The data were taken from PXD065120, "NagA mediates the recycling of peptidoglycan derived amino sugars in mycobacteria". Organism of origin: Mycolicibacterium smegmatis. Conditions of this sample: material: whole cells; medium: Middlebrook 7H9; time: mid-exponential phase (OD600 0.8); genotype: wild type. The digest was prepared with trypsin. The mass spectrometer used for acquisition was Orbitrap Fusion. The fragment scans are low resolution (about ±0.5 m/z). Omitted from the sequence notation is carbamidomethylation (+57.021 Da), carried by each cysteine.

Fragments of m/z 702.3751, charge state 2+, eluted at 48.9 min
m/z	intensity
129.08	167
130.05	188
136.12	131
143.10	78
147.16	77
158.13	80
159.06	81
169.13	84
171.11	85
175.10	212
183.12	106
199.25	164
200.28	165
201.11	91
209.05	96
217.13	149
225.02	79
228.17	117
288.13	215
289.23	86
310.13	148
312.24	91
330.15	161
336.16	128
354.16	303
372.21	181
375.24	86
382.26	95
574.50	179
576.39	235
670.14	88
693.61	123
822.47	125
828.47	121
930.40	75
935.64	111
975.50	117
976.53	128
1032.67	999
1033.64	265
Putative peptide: FSHPLTFGTAGLR
Certainty: 99%
Modifications: none
Error: -0.1 ppm
Share of listed intensity explained: 47%
Backbone bonds with an ion: 6 of 12
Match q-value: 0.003
Protein match: Phosphoglucomutase/phosphomannomutase (MSMEG_1695, A0QT33)
Protein positions: 36-48
Precursor neutral mass: 1402.736 Da
Order not fixed by the main ion series: F1-H3, T6-F7, G8-G11
Ion assignments: y1-NH3 (158.13); y1 (175.10); b2-H2O (217.13); y2 (288.13); b3-H2O (354.16); b3 (372.21); y6 (574.50); precursor-H2O++ (693.61); y8 (822.47); y9 (935.64); y10 (1032.67); y10 isotope (1033.64)